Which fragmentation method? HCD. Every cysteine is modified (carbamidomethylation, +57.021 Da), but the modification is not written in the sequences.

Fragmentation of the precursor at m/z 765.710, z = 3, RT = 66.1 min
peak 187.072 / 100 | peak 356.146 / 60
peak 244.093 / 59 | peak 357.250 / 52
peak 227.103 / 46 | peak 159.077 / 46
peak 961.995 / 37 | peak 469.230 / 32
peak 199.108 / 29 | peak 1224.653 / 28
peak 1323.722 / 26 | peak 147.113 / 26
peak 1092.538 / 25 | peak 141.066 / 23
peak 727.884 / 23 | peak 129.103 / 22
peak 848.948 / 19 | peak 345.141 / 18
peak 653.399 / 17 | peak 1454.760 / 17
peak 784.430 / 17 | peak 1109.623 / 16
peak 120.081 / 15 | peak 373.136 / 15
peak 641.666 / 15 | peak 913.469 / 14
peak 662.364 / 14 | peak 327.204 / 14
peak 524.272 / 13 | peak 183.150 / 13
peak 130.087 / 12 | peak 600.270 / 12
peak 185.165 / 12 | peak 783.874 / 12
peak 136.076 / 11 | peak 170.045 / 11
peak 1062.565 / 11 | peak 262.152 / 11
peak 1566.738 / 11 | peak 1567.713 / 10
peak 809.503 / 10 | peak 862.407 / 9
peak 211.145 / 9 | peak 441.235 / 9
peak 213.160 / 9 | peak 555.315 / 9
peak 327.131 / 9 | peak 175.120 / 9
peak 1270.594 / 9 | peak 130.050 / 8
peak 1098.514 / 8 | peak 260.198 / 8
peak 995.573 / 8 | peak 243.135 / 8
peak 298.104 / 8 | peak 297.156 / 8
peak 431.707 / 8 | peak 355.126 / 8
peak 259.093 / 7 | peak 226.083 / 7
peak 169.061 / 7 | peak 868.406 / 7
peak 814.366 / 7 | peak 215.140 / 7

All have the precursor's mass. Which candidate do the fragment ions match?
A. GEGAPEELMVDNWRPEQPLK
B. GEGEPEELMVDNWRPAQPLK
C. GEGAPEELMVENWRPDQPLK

B - GEGEPEELMVDNWRPAQPLK.

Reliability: 99%
Identified fragments: 147.113 = y1; 260.198 = y2; 357.250 = y3; 653.399 = y6; 327.204 = y6(2+); 809.503 = y7; 995.573 = y8; 1109.623 = y9; 555.315 = y9(2+); 1224.653 = y10; 1323.722 = y11; 662.364 = y11(2+); 1454.760 = y12; 727.884 = y12(2+); 784.430 = y13(2+); 848.948 = y14(2+); 913.469 = y15(2+); 961.995 = y16(2+); 187.072 = b2; 244.093 = b3; 373.136 = b4; 129.103 = y1-H2O; 130.087 = y1-NH3; 169.061 = b2-H2O; 226.083 = b3-H2O; 355.126 = b4-H2O; 159.077 = a2; 345.141 = a4; 183.150 = int PL-CO; 199.108 = int EP-CO; 211.145 = int PL; 215.140 = int EL-CO; 227.103 = int EP; 243.135 = int EL; 259.093 = int EE; 297.156 = int PAQ; 356.146 = int EPE; 469.230 = int PEEL; 600.270 = int PEELM